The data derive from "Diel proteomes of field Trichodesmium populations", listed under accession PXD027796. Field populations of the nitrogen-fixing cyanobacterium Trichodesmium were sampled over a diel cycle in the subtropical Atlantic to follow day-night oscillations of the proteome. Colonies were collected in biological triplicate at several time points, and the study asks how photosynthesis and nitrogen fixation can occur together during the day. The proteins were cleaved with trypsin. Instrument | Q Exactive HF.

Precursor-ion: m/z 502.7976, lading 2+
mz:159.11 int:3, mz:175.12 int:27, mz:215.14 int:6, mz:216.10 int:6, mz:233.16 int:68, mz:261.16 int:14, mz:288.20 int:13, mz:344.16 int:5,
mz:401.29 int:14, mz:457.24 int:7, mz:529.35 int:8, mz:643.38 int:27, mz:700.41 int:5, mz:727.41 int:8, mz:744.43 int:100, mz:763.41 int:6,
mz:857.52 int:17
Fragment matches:
744.43 → y6
233.16 → a2
643.38 → y5
175.12 → y1
857.52 → y7
261.16 → b2
401.29 → y3
288.20 → y2
727.41 → y6-NH3
529.35 → y4
457.24 → internal-LTNQ
216.10 → internal-TN
215.14 → internal-LT
344.16 → internal-TNQ
Assignment: FLTNQLLR (prob. 99%)
Mods: none
Calculated monoisotopic mass: 1003.5815 Da
Precursor neutral mass: 1003.581 Da
Order not fixed by the main ion series: none